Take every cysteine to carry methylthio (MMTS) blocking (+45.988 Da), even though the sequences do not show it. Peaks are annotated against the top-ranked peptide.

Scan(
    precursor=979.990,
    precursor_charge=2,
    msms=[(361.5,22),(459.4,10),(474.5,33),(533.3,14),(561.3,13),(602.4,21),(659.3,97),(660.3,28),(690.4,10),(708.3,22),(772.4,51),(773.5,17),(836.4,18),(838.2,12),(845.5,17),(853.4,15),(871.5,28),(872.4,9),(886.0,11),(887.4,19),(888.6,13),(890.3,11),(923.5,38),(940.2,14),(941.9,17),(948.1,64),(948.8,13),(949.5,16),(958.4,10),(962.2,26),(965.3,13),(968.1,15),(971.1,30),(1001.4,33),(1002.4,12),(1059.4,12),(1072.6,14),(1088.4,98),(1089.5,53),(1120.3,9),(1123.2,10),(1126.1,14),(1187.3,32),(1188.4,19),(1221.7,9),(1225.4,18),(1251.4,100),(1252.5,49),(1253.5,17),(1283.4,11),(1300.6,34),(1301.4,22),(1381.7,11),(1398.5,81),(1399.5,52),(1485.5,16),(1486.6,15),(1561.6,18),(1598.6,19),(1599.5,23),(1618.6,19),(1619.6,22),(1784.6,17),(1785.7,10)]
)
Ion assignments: 474.5 [y3]; 602.4 [y4]; 659.3 [y5]; 772.4 [y6]; 887.4 [y7]; 1001.4 [y8]; 1088.4 [y9]; 1251.4 [y10]; 1398.5 [y11]; 1561.6 [y12]; 1618.6 [y13]; 845.5 [y14++]; 561.3 [b6]; 708.3 [b7]; 871.5 [b8]; 958.4 [b9]; 1072.6 [b10]; 1187.3 [b11]; 1300.6 [b12]; 1485.5 [b14]; 1598.6 [b15]; 1784.6 [b16]; 1381.7 [y11-NH3]; 690.4 [b7-H2O]; 853.4 [b8-H2O]; 533.3 [a6]; 971.1 [precursor-H2O++]; 660.3 [y5 M+1]; 773.5 [y6 M+1]; 872.4 [b8 M+1]; 1002.4 [y8 M+1]; 1089.5 [y9 M+1]; 1188.4 [b11 M+1]; 1252.5 [y10 M+1]; 1301.4 [b12 M+1]; 1399.5 [y11 M+1]; 1486.6 [b14 M+1]; 1599.5 [b15 M+1]; 1619.6 [y13 M+1]; 1785.7 [b16 M+1]
Suggested sequence: VGLAGYFYSNDIGQIWR [near certain]
Calculated mass: 1957.9686 Da | Cleavages seen: 14 of 16 | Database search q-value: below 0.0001 | Source protein: Succinate-semialdehyde dehydrogenase (BEMITA_LOCUS7400, A0A9P0A9J3) | Protein positions: 432-448 | Taxon: Bemisia tabaci | Residues the ladder does not order: V1-L3

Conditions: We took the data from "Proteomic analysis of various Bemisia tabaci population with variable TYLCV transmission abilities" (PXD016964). The sample was obtained from Bemisia tabaci. Experimental condition: material: whole adult insects; medium: cotton seedlings. Digestion of the proteins employed trypsin. Mass spectrometer: LTQ Orbitrap Velos. Expect fragment mass errors of up to 0.5 m/z.